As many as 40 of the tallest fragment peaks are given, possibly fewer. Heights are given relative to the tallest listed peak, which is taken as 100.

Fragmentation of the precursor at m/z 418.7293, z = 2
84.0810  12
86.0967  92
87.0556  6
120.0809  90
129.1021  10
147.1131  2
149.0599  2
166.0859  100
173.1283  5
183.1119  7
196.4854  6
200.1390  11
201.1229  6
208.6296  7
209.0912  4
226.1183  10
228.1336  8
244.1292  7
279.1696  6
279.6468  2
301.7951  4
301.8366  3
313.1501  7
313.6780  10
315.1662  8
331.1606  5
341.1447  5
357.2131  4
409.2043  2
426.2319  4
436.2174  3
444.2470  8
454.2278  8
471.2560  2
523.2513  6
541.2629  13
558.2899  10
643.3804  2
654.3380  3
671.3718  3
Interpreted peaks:
y1+: 166.0859
y2+: 279.1696
b2+: 244.1292
b3+: 331.1606
b4+: 444.2470
b5+: 558.2899
b5++: 279.6468
b6+: 671.3718
b2-H2O+: 226.1183
b3-H2O+: 313.1501
b4-H2O+: 426.2319
b5-NH3+: 541.2629
a6+: 643.3804
int. SI-CO: 173.1283
int. SI-H2O: 183.1119
int. IN-CO: 200.1390
int. SI: 201.1229
int. IN: 228.1336
int. SIN: 315.1662
immonium K-NH3: 84.0810
immonium L/I: 86.0967
immonium N: 87.0556
immonium F: 120.0809
Best candidate: DKSINLF
Estimated confidence: good
Modifications: none
Calculated monoisotopic mass: 835.4440 Da
Precursor mass error: +0.1 ppm
Matched intensity: 84%
Source protein: FAS1 domain-containing protein (SMACR_05783, A0A8S8ZEW8)
Position in protein: 89-95
Organism: Sordaria macrospora
Observed mass: 835.444 Da
Specificity: one end was not made by the enzyme
Residues whose order the peaks leave open: D1-K2

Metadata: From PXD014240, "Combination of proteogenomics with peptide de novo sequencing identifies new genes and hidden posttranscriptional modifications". The sample originates from Sordaria macrospora. The sample: strain: R19027 (wild type); genotype: wild type; genome: PRJNA391581; material: mycelium; time: 7 days; medium: BMM liquid medium; method: trypsin digestion, pH 8. Digestion was done with trypsin.